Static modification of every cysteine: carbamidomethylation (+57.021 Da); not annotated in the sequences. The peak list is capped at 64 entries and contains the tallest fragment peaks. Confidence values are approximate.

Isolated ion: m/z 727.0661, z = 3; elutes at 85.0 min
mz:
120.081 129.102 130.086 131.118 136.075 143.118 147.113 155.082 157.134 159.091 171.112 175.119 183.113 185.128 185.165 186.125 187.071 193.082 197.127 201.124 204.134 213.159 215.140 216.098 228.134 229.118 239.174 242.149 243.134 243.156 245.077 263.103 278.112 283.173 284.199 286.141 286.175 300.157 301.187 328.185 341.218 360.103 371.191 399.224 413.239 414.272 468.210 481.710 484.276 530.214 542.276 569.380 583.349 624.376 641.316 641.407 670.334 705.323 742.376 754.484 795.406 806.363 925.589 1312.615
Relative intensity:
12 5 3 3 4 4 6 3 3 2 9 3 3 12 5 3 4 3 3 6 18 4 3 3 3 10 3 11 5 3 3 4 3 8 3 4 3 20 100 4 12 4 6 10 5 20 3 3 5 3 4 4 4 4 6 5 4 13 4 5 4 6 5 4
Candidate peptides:
* LGELAVEAGLDEDLLQVLPGK: very high, 99%
Monoisotopic mass: 2178.1784 Da; Error: -0.9 ppm; Intensity explained: 73%; Backbone bonds with an ion: 11 of 20; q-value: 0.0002; Protein: Putative succinate-semialdehyde dehydrogenase [NADP(+)] 2 (aldC, A0A0T9EZD9); Residues: 166-186; Neutral mass: 2178.176 Da; Residues whose order the peaks leave open: L1-G2, E7-D13, L15-V17
Peak annotations:
mz,ion
147.113,y1 +K
204.134,y2 +G
301.187,y3 +P
414.272,y4 +L
754.484,y7 +LQV
171.112,b2 +LG
300.157,b3 +E
413.239,b4 +L
484.276,b5 +A
583.349,b6 +V
1312.615,b13
129.102,y1-H2O
130.086,y1-NH3
186.125,y2-H2O
283.173,y3-H2O
624.376,y6-NH3
143.118,a2
155.082,int. PG
157.134,int. LA-CO
185.128,int. LA
185.165,int. VL-CO
187.071,int. GE
201.124,int. VE-CO
213.159,int. VL
215.140,int. EL-CO
228.134,int. QV
229.118,int. VE
242.149,int. LQ
243.134,int. EL
245.077,int. DE
284.199,int. LAV
286.141,int. GLD
341.218,int. LQV
360.103,int. DED
371.191,int. GELA
243.156,int. LQ isotope

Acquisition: The sample was taken from Mycobacterium tuberculosis TBR27. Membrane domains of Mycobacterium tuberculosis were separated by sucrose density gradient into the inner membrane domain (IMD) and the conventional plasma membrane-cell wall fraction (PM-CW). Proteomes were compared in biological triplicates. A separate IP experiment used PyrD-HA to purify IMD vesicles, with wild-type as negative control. Recorded for this sample: material: inner membrane domain fraction; medium: Middlebrook 7H9 with OADC. Digestion was done with trypsin. Spectrometer: Q Exactive.